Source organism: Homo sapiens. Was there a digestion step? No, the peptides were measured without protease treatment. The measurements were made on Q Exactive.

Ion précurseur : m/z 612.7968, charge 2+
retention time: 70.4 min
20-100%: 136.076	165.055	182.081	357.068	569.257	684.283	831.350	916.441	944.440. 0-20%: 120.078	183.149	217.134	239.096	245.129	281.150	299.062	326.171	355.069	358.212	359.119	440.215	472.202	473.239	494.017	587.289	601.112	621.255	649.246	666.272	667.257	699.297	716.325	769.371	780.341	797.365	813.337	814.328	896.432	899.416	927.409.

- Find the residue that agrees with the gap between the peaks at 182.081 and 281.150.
  The step is 99.069; valine (V) has residue mass 99.068 and matches it.

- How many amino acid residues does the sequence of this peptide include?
  Residues: 10.

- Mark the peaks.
  182.081 = y1 +Y; 281.150 = y2 +V; 245.129 = b2 +FP; 358.212 = b3 +I; 473.239 = b4 +D; 716.325 = b6 +NE; 831.350 = b7 +D; 944.440 = b8 +L; 699.297 = b6-NH3; 813.337 = b7-H2O; 814.328 = b7-NH3; 927.409 = b8-NH3; 217.134 = a2; 916.441 = a8; 326.171 = PID internal; 359.119 = DNE internal; 440.215 = PIDN internal; 472.202 = IDNE internal; 569.257 = PIDNE internal; 684.283 = PIDNED internal; 136.076 = Imm-Y

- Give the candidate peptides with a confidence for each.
  FPIDNEDLVY (99%)

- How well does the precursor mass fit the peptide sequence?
  Calculated m/z: 612.7928; error: +6.6 ppm.

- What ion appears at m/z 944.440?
  Assignment for m/z 944.440: b8, i.e. the first 8 residues (FPIDNEDL), charge 1+.

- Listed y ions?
  y1 and y2.

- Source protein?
  Transcription initiation factor TFIID subunit 1-like (TAF1L, Q8IZX4), residues 487 to 496 (shared; other genes: 1).